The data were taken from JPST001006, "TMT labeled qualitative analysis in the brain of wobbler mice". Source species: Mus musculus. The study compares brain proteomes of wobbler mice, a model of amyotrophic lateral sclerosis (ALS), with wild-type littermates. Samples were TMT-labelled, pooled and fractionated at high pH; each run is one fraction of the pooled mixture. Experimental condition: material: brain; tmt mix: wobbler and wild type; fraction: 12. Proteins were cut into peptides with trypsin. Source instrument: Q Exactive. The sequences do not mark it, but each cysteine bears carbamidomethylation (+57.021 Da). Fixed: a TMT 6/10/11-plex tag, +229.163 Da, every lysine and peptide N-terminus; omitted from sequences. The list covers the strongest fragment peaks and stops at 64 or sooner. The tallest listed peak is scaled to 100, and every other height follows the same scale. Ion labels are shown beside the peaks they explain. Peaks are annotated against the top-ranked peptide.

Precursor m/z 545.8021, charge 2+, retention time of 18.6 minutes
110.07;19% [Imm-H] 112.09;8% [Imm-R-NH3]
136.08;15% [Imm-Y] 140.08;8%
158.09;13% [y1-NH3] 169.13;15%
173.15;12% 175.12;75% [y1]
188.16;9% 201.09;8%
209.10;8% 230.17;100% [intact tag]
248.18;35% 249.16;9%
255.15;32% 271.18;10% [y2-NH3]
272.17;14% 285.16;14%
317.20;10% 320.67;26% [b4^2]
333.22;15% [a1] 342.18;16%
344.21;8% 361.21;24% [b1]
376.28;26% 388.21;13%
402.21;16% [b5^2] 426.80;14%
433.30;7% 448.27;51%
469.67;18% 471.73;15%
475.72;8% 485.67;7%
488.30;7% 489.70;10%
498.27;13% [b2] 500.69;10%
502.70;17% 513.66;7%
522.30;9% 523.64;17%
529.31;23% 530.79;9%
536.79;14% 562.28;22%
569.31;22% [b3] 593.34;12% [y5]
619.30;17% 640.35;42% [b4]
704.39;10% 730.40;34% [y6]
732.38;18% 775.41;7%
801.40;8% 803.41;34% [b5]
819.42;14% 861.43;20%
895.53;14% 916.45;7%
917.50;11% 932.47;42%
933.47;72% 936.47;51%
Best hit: MHAAYIR
Estimated confidence: confident
PTMs: only the fixed ones; Formula: C46[13C]4H80N13[15N]O11S; Theoretical neutral mass: 1089.5956 Da; Share of listed intensity explained: 38%; Bonds covered: 6 of 6; Source protein: NADH dehydrogenase [ubiquinone] iron-sulfur protein 2, mitochondrial (Ndufs2, Q91WD5); Organism: Mus musculus; Neutral mass: 1089.590 Da